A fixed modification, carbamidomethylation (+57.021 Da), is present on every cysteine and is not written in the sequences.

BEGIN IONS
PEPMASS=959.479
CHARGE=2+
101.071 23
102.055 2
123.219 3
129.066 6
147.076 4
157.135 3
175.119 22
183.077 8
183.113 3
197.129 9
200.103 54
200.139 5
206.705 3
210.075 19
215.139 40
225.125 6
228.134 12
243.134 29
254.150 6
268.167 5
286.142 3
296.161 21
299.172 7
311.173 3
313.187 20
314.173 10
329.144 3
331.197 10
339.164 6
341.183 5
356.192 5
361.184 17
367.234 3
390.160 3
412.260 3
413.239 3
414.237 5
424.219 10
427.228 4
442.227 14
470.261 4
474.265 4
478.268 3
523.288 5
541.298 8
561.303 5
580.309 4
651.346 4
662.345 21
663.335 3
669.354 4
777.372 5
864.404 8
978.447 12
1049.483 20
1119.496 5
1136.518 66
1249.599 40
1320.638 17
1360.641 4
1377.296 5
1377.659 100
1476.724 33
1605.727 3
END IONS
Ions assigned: 175.119 -> y1 +R, 361.184 -> y3 +GE, 474.265 -> y4 +I, 561.303 -> y5 +S, 662.345 -> y6 +T, 777.372 -> y7 +D, 864.404 -> y8 +S, 978.447 -> y9 +N, 1049.483 -> y10 +A, 1136.518 -> y11 +S, 1249.599 -> y12 +I, 1320.638 -> y13 +A, 1377.659 -> y14 +G, 1476.724 -> y15 +V, 243.134 -> b2 +EI, 314.173 -> b3 +A, 442.227 -> b4 +Q, 541.298 -> b5 +V, 669.354 -> b7 +GA, 1119.496 -> y11-NH3, 1360.641 -> y14-NH3, 225.125 -> b2-H2O, 296.161 -> b3-H2O, 424.219 -> b4-H2O, 523.288 -> b5-H2O, 580.309 -> b6-H2O, 651.346 -> b7-H2O, 102.055 -> a1, 215.139 -> a2, 414.237 -> a4, 129.066 -> internal-GA, 200.103 -> internal-AQ, 200.139 -> internal-QV-CO, 228.134 -> internal-QV, 299.172 -> internal-AQV, 313.187 -> internal-IAQ, 356.192 -> internal-AQVG, 101.071 -> imm. Q
Interpretation: EIAQVGAISANSDTSIGER
Certainty: 0.99
PTMs: none; Chemical formula: C78H132N24O32; Bonds covered: 16 of 18; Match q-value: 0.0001; Protein's organism: Cupriavidus necator; Neutral mass: 1916.943 Da

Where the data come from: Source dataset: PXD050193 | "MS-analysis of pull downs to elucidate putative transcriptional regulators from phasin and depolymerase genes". Sample organism: Cupriavidus necator H16. Protease for the digest: trypsin. These spectra were measured on Q Exactive HF. Fragment m/z values are singly charged equivalents where a charge could be assigned, and as recorded otherwise.